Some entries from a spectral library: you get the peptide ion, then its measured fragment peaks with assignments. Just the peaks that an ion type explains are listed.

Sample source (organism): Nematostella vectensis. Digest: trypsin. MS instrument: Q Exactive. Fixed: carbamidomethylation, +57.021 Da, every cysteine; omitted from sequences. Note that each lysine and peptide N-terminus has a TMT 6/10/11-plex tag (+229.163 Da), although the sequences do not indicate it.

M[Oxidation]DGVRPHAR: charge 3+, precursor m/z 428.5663
110.071 = 8 <imm H>
112.087 = 19 <imm R-NH3>
157.108 = 3 <y1-H2O>
175.119 = 46 <y1>
192.111 = 4 <y3++>
229.129 = 4 <y2-NH3>
230.170 = 11 <tag ion>
246.155 = 7 <y2>
313.197 = 3 <internal GVR>
463.240 = 5 <y4-NH3>
480.267 = 67 <y4>
485.255 = 21 <b3-CH4SO>
492.231 = 5 <b2>
519.771 = 3 <b7++>
549.252 = 3 <b3>
584.323 = 10 <b4-CH4SO>
619.341 = 16 <y5-NH3>
740.424 = 17 <b5-CH4SO>
792.457 = 100 <y7>
890.456 = 5 <y8-NH3>
907.483 = 14 <y8>
974.535 = 21 <b7-CH4SO>
Assignment confidence: confident

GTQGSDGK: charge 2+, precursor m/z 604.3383
230.170 = 100 <tag ion>
259.196 = 4 <a1>
287.191 = 17 <b1>
360.243 = 11 <a2>
370.228 = 2 <b2-H2O>
376.275 = 14 <y1>
388.238 = 18 <b2>
433.296 = 69 <y2>
488.302 = 8 <a3>
516.296 = 21 <b3>
548.323 = 8 <y3>
632.356 = 5 <a5>
635.354 = 7 <y4>
660.350 = 12 <b5>
692.377 = 19 <y5>
757.367 = 5 <b6-H2O>
775.376 = 87 <b6>
803.410 = 7 <y6-NH3>
820.438 = 5 <y6>
832.398 = 10 <b7>
921.478 = 7 <y7>
Assignment confidence: confident

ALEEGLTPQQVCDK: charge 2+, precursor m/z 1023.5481
226.118 = 6 <internal PQ>
230.169 = 100 <tag ion>
273.211 = 12 <a1>
301.206 = 34 <b1>
354.176 = 6 <internal PQQ>
376.274 = 70 <y1>
386.295 = 6 <a2>
414.290 = 20 <b2>
491.301 = 11 <y2>
515.337 = 6 <a3>
543.332 = 31 <b3>
644.379 = 6 <a4>
651.331 = 29 <y3>
672.374 = 27 <b4>
729.395 = 33 <b5>
750.398 = 17 <y4>
814.483 = 18 <a6>
842.479 = 40 <b6>
878.459 = 10 <y5>
915.531 = 7 <a7>
925.516 = 13 <b7-H2O>
943.526 = 47 <b7>
1103.567 = 72 <y7>
1168.639 = 5 <b9>
1204.614 = 17 <y8>
1296.698 = 8 <b10>
1374.721 = 13 <y10>
1503.767 = 7 <y11>
1632.801 = 6 <y12>
1670.815 = 8 <b13>
Assignment confidence: confident